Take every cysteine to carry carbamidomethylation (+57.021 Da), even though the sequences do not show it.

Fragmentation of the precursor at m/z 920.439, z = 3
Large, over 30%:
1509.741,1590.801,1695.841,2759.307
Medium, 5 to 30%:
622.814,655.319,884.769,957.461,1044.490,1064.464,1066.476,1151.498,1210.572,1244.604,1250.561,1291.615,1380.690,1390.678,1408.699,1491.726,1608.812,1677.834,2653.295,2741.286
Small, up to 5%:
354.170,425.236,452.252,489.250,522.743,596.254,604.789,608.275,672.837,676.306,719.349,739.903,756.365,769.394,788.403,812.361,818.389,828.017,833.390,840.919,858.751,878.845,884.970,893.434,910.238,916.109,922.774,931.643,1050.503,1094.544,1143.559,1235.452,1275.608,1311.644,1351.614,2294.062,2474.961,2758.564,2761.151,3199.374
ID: TNHIGHTGYLNTVTVSP[Oxidation]DGSLCASGGK
P(correct): 35%
Observed mass: 2758.295 Da
Assignments:
2759.307  precursor
1590.801  b15-18
1695.841  b16
1509.741  b14
1408.699  b13
1151.498  y12
1064.464  y11
1491.726  b14-18
1608.812  b15
1677.834  b16-18
1390.678  b13-18
655.319  b12(2+)
1291.615  b12-18
1380.690  a13
1250.561  y13
676.306  y14(2+)
1351.614  y14
1094.544  b10
833.390  y17(2+)
1050.503  y21(2+)
2294.062  y23
818.389  b8
604.789  b11(2+)

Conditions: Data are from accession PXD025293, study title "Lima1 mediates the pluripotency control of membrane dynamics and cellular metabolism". The sample derives from Mus musculus. Sample conditions: treatment: proximity-dependent biotinylation of Lima1 interactors; extract: anti-biotin antibody enrichment of biotinylated peptides. Enzyme used for proteolysis: trypsin. Acquired on timsTOF Pro. Peaks come from MaxQuant's processed lists, in which most multiply charged fragments are given as 1+.